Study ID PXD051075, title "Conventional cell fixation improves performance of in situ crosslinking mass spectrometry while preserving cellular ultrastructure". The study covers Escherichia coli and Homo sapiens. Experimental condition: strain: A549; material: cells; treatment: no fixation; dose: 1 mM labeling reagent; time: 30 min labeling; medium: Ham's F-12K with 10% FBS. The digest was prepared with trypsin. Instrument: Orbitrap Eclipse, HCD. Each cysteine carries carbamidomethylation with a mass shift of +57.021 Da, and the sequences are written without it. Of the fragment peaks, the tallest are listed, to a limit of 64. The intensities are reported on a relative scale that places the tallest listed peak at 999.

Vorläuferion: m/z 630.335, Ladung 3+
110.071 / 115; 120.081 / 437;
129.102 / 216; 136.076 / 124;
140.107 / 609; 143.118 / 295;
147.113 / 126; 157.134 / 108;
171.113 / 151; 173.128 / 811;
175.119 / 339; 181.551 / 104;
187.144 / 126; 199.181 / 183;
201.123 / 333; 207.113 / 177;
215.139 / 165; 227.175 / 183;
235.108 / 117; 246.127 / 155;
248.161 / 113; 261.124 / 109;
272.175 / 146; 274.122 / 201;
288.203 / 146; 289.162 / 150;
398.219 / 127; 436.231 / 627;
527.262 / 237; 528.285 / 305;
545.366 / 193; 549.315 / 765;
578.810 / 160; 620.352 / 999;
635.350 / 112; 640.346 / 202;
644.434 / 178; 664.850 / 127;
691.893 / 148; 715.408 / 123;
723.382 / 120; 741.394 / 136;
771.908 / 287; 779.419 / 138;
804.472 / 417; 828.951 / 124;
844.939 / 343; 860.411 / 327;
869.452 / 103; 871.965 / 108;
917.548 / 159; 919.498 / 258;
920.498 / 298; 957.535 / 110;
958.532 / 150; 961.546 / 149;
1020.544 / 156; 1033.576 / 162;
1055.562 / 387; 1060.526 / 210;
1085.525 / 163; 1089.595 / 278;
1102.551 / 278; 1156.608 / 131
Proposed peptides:
1. IFHELTQTDK(prop)ALFNR	fairly confident
Mods: propionylation on K10 | Elemental formula: C86H133N23O25 | Theoretical neutral mass: 1887.9843 Da | Share of listed intensity explained: 38% | Backbone bonds with an ion: 12 of 14 | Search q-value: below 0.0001 | Protein: C-1-tetrahydrofolate synthase, cytoplasmic (MTHFD1, P11586) | Measured neutral mass: 1887.983 Da | Order not shown by the fragments: I1-H3
Annotation: 110.071 imm(H) | 120.081 imm(F) | 175.119 y1 | 289.162 y2 | 398.219 b3 | 436.231 y3 | 527.262 b4 | 549.315 y4 | 620.352 y5 | 640.346 b5 | 723.382 b6-H2O | 741.394 b6 | 804.472 y6 | 869.452 b7 | 919.498 y7 | 920.498 y7 M+1 | 1020.544 y8 | 1085.525 b9